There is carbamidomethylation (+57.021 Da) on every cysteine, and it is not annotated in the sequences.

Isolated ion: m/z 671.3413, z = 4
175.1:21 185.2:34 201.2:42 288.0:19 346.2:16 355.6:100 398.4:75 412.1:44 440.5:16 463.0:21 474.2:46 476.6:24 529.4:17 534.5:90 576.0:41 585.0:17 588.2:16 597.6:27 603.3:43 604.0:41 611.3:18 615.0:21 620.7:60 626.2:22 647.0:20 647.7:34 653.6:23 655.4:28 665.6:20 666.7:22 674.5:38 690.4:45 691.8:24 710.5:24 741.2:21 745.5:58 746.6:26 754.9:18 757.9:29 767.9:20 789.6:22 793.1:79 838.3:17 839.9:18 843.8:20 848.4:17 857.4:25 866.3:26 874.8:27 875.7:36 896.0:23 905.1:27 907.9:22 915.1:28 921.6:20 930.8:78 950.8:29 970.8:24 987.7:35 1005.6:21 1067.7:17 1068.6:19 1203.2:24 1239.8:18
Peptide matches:
#1 ATREHDIEDTALKTNLEAAEEVAR: very high
Mods: none
Elemental formula: C111H184N34O43
Theoretical neutral mass: 2681.3257 Da
Cleavages seen: 14 of 23
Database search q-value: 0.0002
Protein's organism: Methylorubrum extorquens
Fragment annotation: y1+ +R at 175.1; y4+ +EVA at 474.2; y5+ +E at 603.3; y6+ +A at 674.5; y7+ +A at 745.5; y9+ +LE at 987.7; y16++ at 866.3; y17++ +E at 930.8; b6+ at 710.5; b6++ at 355.6; b9+ +IED at 1067.7; b9++ at 534.5; b10++ +T at 585.0; b11+ +A at 1239.8; b11++ at 620.7; b13++ +LK at 741.2; b15++ +TN at 848.4; b16++ +L at 905.1; b16+++ at 604.0; b17+++ +E at 647.0; b16-H2O++ at 896.0; y7+ 13C at 746.6

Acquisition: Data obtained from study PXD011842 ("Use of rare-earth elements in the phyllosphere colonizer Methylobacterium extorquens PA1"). This one is from Methylorubrum extorquens PA1. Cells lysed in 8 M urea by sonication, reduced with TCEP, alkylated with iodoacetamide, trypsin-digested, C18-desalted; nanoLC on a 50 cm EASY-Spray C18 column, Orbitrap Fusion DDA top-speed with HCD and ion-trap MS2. Sample conditions: strain: PA1; material: bacterial cells. The enzyme used for digestion was trypsin. Instrument: Orbitrap Fusion (fragmentation by HCD). Fragments were measured at unit resolution, so match them within 0.5 m/z.